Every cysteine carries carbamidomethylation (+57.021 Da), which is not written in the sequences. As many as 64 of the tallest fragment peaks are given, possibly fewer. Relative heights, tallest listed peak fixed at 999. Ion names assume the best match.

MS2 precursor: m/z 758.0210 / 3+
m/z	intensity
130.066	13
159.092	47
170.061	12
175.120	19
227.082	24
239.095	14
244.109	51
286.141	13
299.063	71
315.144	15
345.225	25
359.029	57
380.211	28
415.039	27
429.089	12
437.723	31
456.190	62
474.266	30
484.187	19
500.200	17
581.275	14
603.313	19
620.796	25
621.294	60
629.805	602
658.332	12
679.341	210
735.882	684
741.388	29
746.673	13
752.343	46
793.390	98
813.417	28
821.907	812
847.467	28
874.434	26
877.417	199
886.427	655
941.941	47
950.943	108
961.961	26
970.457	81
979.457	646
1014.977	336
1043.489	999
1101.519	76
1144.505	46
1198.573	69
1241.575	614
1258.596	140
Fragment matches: 175.120 -> y1 | 345.225 -> y3 | 474.266 -> y4 | 603.313 -> y5 | 380.211 -> y6++ | 874.434 -> y7 | 437.723 -> y7++ | 581.275 -> y10++ | 1258.596 -> y11 | 629.805 -> y11++ | 679.341 -> y12++ | 735.882 -> y13++ | 793.390 -> y14++ | 821.907 -> y15++ | 886.427 -> y16++ | 950.943 -> y17++ | 979.457 -> y18++ | 1014.977 -> y19++ | 1043.489 -> y20++ | 244.109 -> b2 | 315.144 -> b3 | 741.388 -> y6-H2O | 1144.505 -> y10-NH3 | 1241.575 -> y11-NH3 | 620.796 -> y11-H2O++ | 621.294 -> y11-NH3++ | 877.417 -> y16-H2O++ | 941.941 -> y17-H2O++ | 970.457 -> y18-H2O++ | 752.343 -> precursor-NH3+++ | 286.141 -> int GDL | 500.200 -> int PASED | 159.092 -> imm. W
Sequence: WGAGEEGDLVPASEDREEGLR - confident
Molecular formula: C95H146N28O37
Error: +0.4 ppm
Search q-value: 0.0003
From protein: Uncharacterized protein (BN1205_031710, B9QND3)
Position in protein: 1192-1212
Protein's organism: Toxoplasma gondii
Residues whose order the peaks leave open: A12-E14, G19-L20

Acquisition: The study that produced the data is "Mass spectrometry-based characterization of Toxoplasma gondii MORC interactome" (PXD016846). Species in the dataset: Toxoplasma gondii RH and Toxoplasma gondii PRU. Experimental condition: genotype: HA-Flag-tagged MORC, ku80 knockout; material: parasite cell extract, affinity purified eluate gel band; treatment: anti-FLAG pull-down of MORC. The sample was digested using trypsin.